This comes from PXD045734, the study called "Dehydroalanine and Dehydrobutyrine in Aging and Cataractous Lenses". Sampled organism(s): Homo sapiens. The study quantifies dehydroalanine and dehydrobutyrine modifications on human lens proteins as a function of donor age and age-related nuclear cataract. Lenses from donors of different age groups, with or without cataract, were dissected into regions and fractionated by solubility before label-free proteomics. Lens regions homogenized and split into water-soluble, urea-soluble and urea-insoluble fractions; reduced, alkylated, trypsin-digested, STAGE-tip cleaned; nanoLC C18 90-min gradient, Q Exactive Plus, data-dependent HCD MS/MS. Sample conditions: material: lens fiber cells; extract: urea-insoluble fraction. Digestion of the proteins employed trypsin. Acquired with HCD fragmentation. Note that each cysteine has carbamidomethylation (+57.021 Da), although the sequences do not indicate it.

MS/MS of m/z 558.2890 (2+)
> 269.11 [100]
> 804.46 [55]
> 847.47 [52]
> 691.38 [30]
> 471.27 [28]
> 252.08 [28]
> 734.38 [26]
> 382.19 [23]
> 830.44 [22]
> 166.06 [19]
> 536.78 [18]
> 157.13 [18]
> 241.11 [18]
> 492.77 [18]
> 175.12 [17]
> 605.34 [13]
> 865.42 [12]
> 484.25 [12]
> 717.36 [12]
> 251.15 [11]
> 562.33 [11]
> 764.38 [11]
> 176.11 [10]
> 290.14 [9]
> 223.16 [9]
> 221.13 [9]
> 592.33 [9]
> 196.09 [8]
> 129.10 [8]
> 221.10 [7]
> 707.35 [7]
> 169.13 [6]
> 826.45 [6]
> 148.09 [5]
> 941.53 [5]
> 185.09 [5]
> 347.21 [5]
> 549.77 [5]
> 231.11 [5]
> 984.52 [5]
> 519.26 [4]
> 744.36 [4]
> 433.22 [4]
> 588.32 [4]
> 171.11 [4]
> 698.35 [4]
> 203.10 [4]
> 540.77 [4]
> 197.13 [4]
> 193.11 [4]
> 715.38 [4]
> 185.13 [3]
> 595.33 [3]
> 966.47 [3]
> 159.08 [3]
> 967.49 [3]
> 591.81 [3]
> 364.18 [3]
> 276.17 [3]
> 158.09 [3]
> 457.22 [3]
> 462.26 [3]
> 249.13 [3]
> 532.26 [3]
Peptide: MHLESK[+43.0058]ATR, highly likely
Modified residues: carbamylation on K6
Error: +7.3 ppm
Share of listed intensity explained: 47%
Bonds covered: 7 of 8
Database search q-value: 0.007
Protein match: Phakinin (BFSP2, Q13515)
Species: Homo sapiens
Assigned peaks: y1 = 175.12, y2 = 276.17, y3 = 347.21, y5 = 605.34, y6 = 734.38, y7 = 847.47, y8 = 984.52, y8^2 = 492.77, b2 = 269.11, b3 = 382.19, y1-NH3 = 158.09, y5-NH3 = 588.32, y6-NH3 = 717.36, y7-NH3 = 830.44, y8-NH3^2 = 484.25, b3-H2O = 364.18, a2 = 241.11, precursor-NH3^2 = 549.77, internal-HL-CO = 223.16, internal-HL = 251.15